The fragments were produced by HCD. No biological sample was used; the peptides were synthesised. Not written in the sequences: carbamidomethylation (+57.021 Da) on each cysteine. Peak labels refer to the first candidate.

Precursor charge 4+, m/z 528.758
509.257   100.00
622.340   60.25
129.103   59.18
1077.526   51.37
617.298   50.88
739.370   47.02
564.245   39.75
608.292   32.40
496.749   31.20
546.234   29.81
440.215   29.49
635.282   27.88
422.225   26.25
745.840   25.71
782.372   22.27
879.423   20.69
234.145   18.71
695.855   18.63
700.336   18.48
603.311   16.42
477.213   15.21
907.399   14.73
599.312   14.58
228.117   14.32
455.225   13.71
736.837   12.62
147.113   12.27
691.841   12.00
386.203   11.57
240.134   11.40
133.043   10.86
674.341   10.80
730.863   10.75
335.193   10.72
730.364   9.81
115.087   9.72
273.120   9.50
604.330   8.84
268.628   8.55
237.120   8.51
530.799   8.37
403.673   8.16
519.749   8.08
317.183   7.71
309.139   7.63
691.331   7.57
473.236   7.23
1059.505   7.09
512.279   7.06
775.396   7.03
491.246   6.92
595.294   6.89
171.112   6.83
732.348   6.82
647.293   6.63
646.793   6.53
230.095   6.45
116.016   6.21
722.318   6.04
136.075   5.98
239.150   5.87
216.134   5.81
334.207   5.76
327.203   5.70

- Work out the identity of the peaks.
  147.113 y1 +K, 234.145 y2 +S, 335.193 y3 +T, 422.225 y4 +S, 509.257 y5 +S, 622.340 y6 +L, 782.372 y7 +C, 879.423 y8 +P, 440.215 y8++, 1077.526 y10 +PT, 603.311 y11++ +K, 695.855 y13++ +GQ, 739.370 y14++ +S, 317.183 b3 +KTS, 477.213 b4 +C, 564.245 b5 +S, 635.282 b6 +A, 722.318 b7 +S, 907.399 b9 +GQ, 617.298 b12++ +KPT, 745.840 b14++ +PC, 129.103 y1-H2O, 216.134 y2-H2O, 491.246 y5-H2O, 604.330 y6-H2O, 1059.505 y10-H2O, 730.364 y14-H2O++, 730.863 y14-NH3++, 546.234 b5-H2O, 309.139 b6-H2O++, 608.292 b12-H2O++, 736.837 b14-H2O++, 273.120 int(SGQ), 327.203 int(KPT), 133.043 imm(C(cam))

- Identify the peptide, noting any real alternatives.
  KTSCSASGQKPTPCLSSTSK, confident